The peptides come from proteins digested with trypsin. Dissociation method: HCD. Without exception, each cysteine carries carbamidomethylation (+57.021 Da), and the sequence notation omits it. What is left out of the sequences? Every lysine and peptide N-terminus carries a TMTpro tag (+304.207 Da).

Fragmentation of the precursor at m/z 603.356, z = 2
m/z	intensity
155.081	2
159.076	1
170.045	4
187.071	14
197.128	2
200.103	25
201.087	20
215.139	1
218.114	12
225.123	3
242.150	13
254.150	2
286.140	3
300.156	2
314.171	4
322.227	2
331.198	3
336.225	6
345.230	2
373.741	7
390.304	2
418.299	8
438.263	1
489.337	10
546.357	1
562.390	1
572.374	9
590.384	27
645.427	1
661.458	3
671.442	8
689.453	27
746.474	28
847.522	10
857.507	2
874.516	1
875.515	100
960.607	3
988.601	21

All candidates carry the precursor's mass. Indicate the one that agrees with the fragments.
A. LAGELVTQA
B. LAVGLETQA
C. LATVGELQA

Option C: LATVGELQA.

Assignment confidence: 99%
Peak identities: 159.076 (internal GE-CO), 187.071 (internal GE), 200.103 (y2-H2O), 201.087 (y2-NH3), 218.114 (y2), 242.150 (internal LQ), 286.140 (internal VGE), 300.156 (internal GEL), 314.171 (y3-NH3), 331.198 (y3), 390.304 (a1), 418.299 (b1), 489.337 (b2), 562.390 (a3), 572.374 (b3-H2O), 590.384 (b3), 661.458 (a4), 671.442 (b4-H2O), 689.453 (b4), 746.474 (b5), 847.522 (a6), 857.507 (b6-H2O), 875.515 (b6), 960.607 (a7), 988.601 (b7)